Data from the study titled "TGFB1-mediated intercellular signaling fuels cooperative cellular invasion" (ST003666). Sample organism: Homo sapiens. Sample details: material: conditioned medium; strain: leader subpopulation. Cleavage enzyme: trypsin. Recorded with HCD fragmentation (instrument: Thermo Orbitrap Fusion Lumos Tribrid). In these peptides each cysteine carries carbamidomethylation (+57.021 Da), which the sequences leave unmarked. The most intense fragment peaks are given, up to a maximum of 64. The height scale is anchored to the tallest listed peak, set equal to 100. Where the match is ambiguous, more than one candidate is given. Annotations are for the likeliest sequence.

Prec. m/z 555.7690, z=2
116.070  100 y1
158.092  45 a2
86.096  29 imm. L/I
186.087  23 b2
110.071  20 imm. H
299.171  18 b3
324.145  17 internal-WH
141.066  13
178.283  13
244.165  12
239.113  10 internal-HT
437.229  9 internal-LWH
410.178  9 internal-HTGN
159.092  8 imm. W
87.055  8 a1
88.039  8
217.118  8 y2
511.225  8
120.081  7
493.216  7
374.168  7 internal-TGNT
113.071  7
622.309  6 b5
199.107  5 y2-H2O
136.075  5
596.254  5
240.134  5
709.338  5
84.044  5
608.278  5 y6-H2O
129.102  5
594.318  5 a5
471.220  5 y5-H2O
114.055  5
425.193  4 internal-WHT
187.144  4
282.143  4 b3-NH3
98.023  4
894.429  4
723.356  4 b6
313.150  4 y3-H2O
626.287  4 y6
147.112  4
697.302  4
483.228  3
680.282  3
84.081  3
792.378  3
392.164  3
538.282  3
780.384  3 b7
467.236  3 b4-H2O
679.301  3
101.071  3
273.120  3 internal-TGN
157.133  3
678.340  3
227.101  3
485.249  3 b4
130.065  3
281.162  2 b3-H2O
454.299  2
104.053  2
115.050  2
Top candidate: NALWHTGNTP
How sure: 99%
Runners-up: nothing close
Modifications: none | Molecular formula: C49H71N15O15 | Backbone bonds with an ion: 8 of 9 | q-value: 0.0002 | Stretches of unproven order: N1-A2